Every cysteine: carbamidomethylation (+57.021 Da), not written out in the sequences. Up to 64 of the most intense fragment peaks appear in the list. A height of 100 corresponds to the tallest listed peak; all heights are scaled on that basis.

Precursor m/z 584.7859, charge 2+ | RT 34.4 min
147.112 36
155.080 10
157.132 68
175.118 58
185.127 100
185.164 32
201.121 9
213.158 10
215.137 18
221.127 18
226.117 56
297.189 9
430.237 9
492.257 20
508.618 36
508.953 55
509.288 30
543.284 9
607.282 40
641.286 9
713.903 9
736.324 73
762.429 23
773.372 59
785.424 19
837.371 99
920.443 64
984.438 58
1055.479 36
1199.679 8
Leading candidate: IAFTEDVM[Oxidation]AR
Est. probability: 0.99
Elemental formula: C50H81N13O17S; Calculated monoisotopic mass: 1167.5594 Da; Error: -1.8 ppm; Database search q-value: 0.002; Stretches of unproven order: V7-A9
Ions assigned: 185.127 = b2 | 837.371 = y7 | 736.324 = y6 | 157.132 = a2 | 920.443 = y8-CH4SO | 773.372 = y7-CH4SO | 175.118 = y1 | 984.438 = y8 | 607.282 = y5 | 1055.479 = y9 | 492.257 = y4 | 543.284 = y5-CH4SO

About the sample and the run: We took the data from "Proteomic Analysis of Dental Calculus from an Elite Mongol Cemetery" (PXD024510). Sample conditions: organism: Homo sapiens; material: dental calculus (archaeological); extract: SP3 protein extraction, trypsin digest. Digestion protease: trypsin. The instrument in this experiment was Q Exactive.